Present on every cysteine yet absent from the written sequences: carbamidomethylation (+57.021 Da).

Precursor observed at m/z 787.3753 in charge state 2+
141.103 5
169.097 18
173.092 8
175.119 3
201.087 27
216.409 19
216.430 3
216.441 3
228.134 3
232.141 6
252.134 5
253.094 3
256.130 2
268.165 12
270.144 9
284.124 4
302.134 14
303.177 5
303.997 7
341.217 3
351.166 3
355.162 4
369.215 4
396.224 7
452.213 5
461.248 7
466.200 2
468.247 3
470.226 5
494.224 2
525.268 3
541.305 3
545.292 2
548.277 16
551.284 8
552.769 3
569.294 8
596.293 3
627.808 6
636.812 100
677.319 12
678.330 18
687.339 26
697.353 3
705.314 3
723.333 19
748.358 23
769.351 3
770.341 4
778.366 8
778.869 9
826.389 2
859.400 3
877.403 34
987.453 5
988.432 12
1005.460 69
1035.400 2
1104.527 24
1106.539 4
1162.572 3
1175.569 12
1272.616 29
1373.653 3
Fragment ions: 175.119 is y1 +R; 232.141 is y2 +G; 303.177 is y3 +A; 461.248 is y5 +SA; 548.277 is y6 +S; 677.319 is y7 +E; 748.358 is y8 +A; 877.403 is y9 +E; 1005.460 is y10 +Q; 1104.527 is y11 +V; 552.769 is y11++; 1175.569 is y12 +A; 1272.616 is y13 +P; 636.812 is y13++; 1373.653 is y14 +T; 687.339 is y14++; 201.087 is b2 +AE; 302.134 is b3 +T; 470.226 is b5 +PA; 569.294 is b6 +V; 697.353 is b7 +Q; 826.389 is b8 +E; 859.400 is y9-H2O; 987.453 is y10-H2O; 988.432 is y10-NH3; 494.224 is y10-H2O++; 627.808 is y13-H2O++; 678.330 is y14-H2O++; 284.124 is b3-H2O; 452.213 is b5-H2O; 551.284 is b6-H2O; 173.092 is a2; 778.366 is precursor-H2O++; 778.869 is precursor-NH3++; 141.103 is PA-CO internal; 169.097 is PA internal; 228.134 is VQ internal; 252.134 is TPA-H2O internal; 268.165 is PAV internal; 270.144 is TPA internal; 369.215 is TPAV internal; 396.224 is PAVQ internal; 525.268 is PAVQE internal
Call: AETPAVQEAESSAAGR
Confidence: 99%
Competing matches: nothing close
PTMs: none | Chemical formula: C63H104N20O27 | Calculated mass: 1572.7380 Da | Mass error: -1.2 ppm | Backbone bonds with an ion: 13 of 15 | Neutral mass: 1572.736 Da

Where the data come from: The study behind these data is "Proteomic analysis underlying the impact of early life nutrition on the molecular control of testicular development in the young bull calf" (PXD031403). The sample derives from Bos taurus. Sample conditions: material: testes parenchyma. Digestion: trypsin. MS instrument: Q Exactive | fragmentation: HCD.